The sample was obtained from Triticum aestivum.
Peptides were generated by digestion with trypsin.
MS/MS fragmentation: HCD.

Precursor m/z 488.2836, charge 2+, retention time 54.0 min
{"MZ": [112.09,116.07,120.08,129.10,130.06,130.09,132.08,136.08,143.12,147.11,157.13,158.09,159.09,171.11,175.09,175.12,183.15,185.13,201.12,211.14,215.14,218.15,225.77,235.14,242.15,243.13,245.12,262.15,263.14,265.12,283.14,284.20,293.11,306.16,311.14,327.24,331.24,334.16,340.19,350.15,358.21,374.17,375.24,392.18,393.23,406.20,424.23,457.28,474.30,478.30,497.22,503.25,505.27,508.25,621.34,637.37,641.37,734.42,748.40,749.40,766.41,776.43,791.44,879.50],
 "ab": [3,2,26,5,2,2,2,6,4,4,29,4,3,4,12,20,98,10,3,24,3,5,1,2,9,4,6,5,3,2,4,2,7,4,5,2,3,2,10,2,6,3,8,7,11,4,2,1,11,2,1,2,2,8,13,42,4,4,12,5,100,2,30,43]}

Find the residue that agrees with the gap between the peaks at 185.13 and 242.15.
The separation is 57.02, consistent with glycine (G) at residue mass 57.02.

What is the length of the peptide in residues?
A total of 9 residues.

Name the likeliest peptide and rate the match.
{"ALGLLDFAR": "99%"}

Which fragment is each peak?
immonium R-17 = 112.09, immonium F = 120.08, a2 = 157.13, y1-17 = 158.09, y1 = 175.12, b2 = 185.13, b3 = 242.15, internal-LGL = 284.20, y3 = 393.23, y4 = 508.25, y5 = 621.34, y6 = 734.42, y7 = 791.44